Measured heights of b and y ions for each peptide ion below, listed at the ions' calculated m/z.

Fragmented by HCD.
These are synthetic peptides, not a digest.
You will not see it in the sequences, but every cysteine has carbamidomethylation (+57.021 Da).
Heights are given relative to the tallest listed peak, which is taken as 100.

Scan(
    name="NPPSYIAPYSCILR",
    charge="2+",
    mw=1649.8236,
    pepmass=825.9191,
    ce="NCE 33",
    mz=np.array([175.119, 212.103, 288.203, 309.156, 396.188, 454.737, 490.255, 559.251, 561.318, 648.350, 672.335, 720.371, 743.372, 768.898, 811.413, 908.466, 979.503, 1090.520, 1092.587, 1255.650, 1342.682, 1439.735]),
    rel_int=np.array([14, 17, 4, 10, 5, 3, 3, 3, 13, 6, 8, 6, 4, 86, 5, 100, 92, 2, 43, 16, 24, 68]),
    ion=["y1", "b2", "y2", "b3", "b4", "y7++", "y8++", "b5", "y4", "y5", "b6", "y12++", "b7", "y13++", "y6", "y7", "y8", "b10", "y9", "y10", "y11", "y12"]
)

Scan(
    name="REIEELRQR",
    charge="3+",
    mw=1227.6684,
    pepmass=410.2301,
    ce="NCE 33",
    mz=np.array([175.119, 230.143, 286.151, 286.685, 303.178, 351.206, 399.235, 415.728, 463.756, 472.270, 527.786, 528.278, 536.791, 657.320, 770.404, 926.505]),
    rel_int=np.array([17, 3, 23, 100, 17, 16, 24, 4, 11, 19, 10, 45, 36, 42, 6, 3]),
    ion=["y1", "y3++", "b2", "y4++", "y2", "y5++", "b3", "y6++", "b7++", "y7++", "b8++", "b4", "y8++", "b5", "b6", "b7"]
)

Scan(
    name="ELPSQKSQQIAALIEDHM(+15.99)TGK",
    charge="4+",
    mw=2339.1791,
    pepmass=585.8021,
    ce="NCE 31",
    mz=np.array([147.113, 204.134, 243.134, 295.142, 305.182, 352.655, 417.177, 449.735, 452.217, 473.719, 530.261, 565.779, 570.306, 589.276, 595.977, 601.298, 638.663, 657.840, 667.674, 700.025, 704.303, 721.869, 785.898, 829.414, 833.346, 893.462, 946.430, 1059.514, 1130.551, 1201.588, 1314.672]),
    rel_int=np.array([30, 12, 67, 40, 15, 22, 12, 20, 22, 48, 43, 38, 5, 38, 15, 75, 10, 32, 62, 83, 50, 5, 25, 30, 100, 20, 80, 30, 30, 25, 5]),
    ion=["y1", "y2", "b2", "y5++", "y3", "y6++", "y7++", "b8++", "y4", "y8++", "y9++", "y10++", "b10++", "y5", "y16+++", "y11++", "y17+++", "y12++", "y18+++", "y19+++", "y6", "y13++", "y14++", "y15++", "y7", "y16++", "y8", "y9", "y10", "y11", "y12"]
)

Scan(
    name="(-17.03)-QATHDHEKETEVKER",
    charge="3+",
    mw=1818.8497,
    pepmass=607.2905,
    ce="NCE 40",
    mz=np.array([175.119, 266.166, 284.124, 304.162, 337.138, 381.211, 401.659, 421.183, 432.257, 465.707, 509.780, 530.228, 531.325, 536.210, 580.752, 642.831, 645.273, 660.367, 673.269, 700.344, 761.415, 802.311, 890.458, 930.406, 1018.553, 1147.595]),
    rel_int=np.array([47, 7, 5, 18, 14, 11, 6, 24, 54, 27, 7, 22, 71, 70, 8, 20, 44, 46, 44, 12, 100, 37, 67, 7, 24, 10]),
    ion=["y1", "y4++", "b3", "y2", "b6++", "y6++", "b7++", "b4", "y3", "b8++", "y8++", "b9++", "y4", "b5", "b10++", "y10++", "b11++", "y5", "b6", "y11++", "y6", "b7", "y7", "b8", "y8", "y9"]
)

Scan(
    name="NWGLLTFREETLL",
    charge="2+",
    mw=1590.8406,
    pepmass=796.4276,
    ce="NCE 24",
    mz=np.array([132.102, 245.186, 301.130, 346.234, 358.151, 471.235, 475.276, 559.293, 584.319, 604.319, 623.814, 646.366, 674.338, 685.367, 730.880, 739.406, 760.420, 832.435, 907.488, 988.536, 1008.536, 1117.579, 1121.620, 1234.704, 1246.621, 1291.726, 1347.669, 1460.753]),
    rel_int=np.array([4, 37, 100, 12, 77, 58, 2, 2, 25, 2, 15, 1, 80, 10, 30, 11, 18, 2, 32, 8, 79, 7, 82, 20, 24, 99, 37, 4]),
    ion=["y1", "y2", "b2", "y3", "b3", "b4", "y4", "b9++", "b5", "y5", "b10++", "y11++", "b11++", "b6", "b12++", "y12++", "y6", "b7", "y7", "b8", "y8", "b9", "y9", "y10", "b10", "y11", "b11", "b12"]
)

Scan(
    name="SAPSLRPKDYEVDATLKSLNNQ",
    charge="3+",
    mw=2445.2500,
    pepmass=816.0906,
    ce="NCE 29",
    mz=np.array([147.076, 159.076, 256.129, 261.119, 343.161, 375.162, 476.764, 488.246, 558.296, 575.278, 612.346, 622.817, 672.351, 703.373, 729.865, 765.383, 837.494, 872.449, 917.505, 936.497, 952.521, 980.013, 988.542, 1036.555, 1093.576, 1103.569, 1115.584, 1144.598, 1150.598, 1202.638, 1244.627, 1343.695, 1458.722, 1529.759]),
    rel_int=np.array([100, 79, 7, 59, 7, 14, 5, 5, 5, 11, 46, 18, 21, 43, 39, 12, 5, 12, 30, 12, 27, 18, 25, 11, 14, 36, 11, 9, 9, 14, 16, 5, 7, 5]),
    ion=["y1", "b2", "b3", "y2", "b4", "y3", "b9++", "y4", "b10++", "y5", "b6", "b11++", "b12++", "y6", "b13++", "b14++", "b8", "b16++", "y8", "b17++", "b9", "b18++", "y9", "b19++", "b20++", "y10", "b10", "y20++", "b21++", "y11", "b11", "b12", "b13", "b14"]
)

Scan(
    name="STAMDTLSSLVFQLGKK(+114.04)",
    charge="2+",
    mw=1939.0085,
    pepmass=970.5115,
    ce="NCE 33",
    mz=np.array([189.087, 260.124, 261.156, 389.251, 391.165, 446.272, 506.192, 559.356, 607.239, 687.415, 720.323, 775.433, 807.355, 834.483, 933.552, 1007.471, 1046.636, 1133.668, 1220.700, 1333.784, 1434.832, 1549.858, 1680.899]),
    rel_int=np.array([12, 28, 34, 28, 8, 87, 11, 57, 17, 22, 9, 7, 5, 92, 46, 3, 26, 49, 100, 33, 25, 28, 5]),
    ion=["b2", "b3", "y1", "y2", "b4", "y3", "b5", "y4", "b6", "y5", "b7", "y13++", "b8", "y6", "y7", "b10", "y8", "y9", "y10", "y11", "y12", "y13", "y14"]
)

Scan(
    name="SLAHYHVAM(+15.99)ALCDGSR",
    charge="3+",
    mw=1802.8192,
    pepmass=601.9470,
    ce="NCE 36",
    mz=np.array([175.119, 201.123, 272.160, 319.172, 354.161, 355.174, 404.709, 409.219, 434.199, 440.227, 513.745, 549.263, 572.283, 594.230, 616.779, 698.311, 707.314, 709.342, 743.334, 778.351, 802.359, 808.410, 879.447, 925.387, 996.424, 1026.483, 1095.492, 1232.551]),
    rel_int=np.array([29, 36, 10, 100, 2, 33, 25, 14, 26, 38, 40, 8, 27, 97, 2, 3, 49, 63, 3, 64, 7, 14, 11, 13, 15, 3, 8, 3]),
    ion=["y1", "b2", "b3", "y3", "y6++", "b6++", "b7++", "b4", "y4", "b8++", "b9++", "b10++", "b5", "y5", "y11++", "y12++", "y6", "b6", "b13++", "y7", "y14++", "b7", "b8", "y8", "y9", "b9", "y10", "y11"]
)

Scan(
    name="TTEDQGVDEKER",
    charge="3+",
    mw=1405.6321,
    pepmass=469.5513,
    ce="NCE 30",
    mz=np.array([203.103, 281.153, 304.162, 338.667, 416.712, 432.257, 447.172, 480.741, 538.254, 561.299, 602.776, 632.252, 653.299, 676.326, 775.394, 832.416, 960.474, 1075.501]),
    rel_int=np.array([55, 10, 14, 13, 24, 18, 3, 39, 69, 29, 100, 2, 54, 81, 18, 64, 8, 8]),
    ion=["b2", "y4++", "y2", "y5++", "y7++", "y3", "b4", "y8++", "y9++", "y4", "y10++", "b6", "y11++", "y5", "y6", "y7", "y8", "y9"]
)

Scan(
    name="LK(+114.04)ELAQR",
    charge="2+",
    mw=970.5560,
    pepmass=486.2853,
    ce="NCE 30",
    mz=np.array([175.119, 303.178, 356.229, 374.215, 429.743, 485.272, 487.299, 598.356, 616.341, 797.452, 858.479]),
    rel_int=np.array([10, 6, 12, 16, 33, 9, 27, 7, 100, 2, 16]),
    ion=["y1", "y2", "b2", "y3", "y6++", "b3", "y4", "b4", "y5", "b6", "y6"]
)

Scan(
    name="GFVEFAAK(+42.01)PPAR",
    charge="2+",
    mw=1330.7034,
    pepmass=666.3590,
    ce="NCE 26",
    mz=np.array([175.119, 205.097, 304.166, 343.209, 376.724, 433.208, 440.262, 450.259, 580.277, 610.367, 651.314, 681.404, 722.351, 752.441, 892.456, 899.510, 1028.552, 1127.621]),
    rel_int=np.array([1, 18, 18, 2, 1, 11, 100, 4, 5, 28, 8, 47, 8, 50, 10, 42, 25, 2]),
    ion=["y1", "b2", "b3", "y3", "y7++", "b4", "y4", "y8++", "b5", "y5", "b6", "y6", "b7", "y7", "b8", "y8", "y9", "y10"]
)

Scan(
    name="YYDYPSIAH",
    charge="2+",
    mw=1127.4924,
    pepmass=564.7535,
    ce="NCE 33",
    mz=np.array([156.077, 227.114, 327.134, 340.198, 427.230, 442.161, 524.283, 687.346, 802.373, 965.436]),
    rel_int=np.array([100, 28, 10, 6, 5, 24, 50, 18, 23, 9]),
    ion=["y1", "y2", "b2", "y3", "y4", "b3", "y5", "y6", "y7", "y8"]
)

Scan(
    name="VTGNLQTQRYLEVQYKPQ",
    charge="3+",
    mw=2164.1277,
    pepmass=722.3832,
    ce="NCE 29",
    mz=np.array([147.076, 201.123, 244.129, 372.188, 372.224, 485.272, 535.287, 581.304, 662.356, 663.346, 702.367, 714.378, 726.386, 762.414, 776.910, 840.939, 891.457, 897.481, 961.510, 983.013, 1033.537, 1403.728]),
    rel_int=np.array([61, 33, 100, 4, 11, 7, 13, 9, 7, 13, 13, 7, 4, 11, 28, 28, 11, 15, 4, 35, 22, 7]),
    ion=["y1", "b2", "y2", "b4", "y3", "b5", "y4", "b10++", "y10++", "y5", "b12++", "b7", "y11++", "y6", "y12++", "y13++", "y7", "y14++", "b16++", "y16++", "y17++", "b12"]
)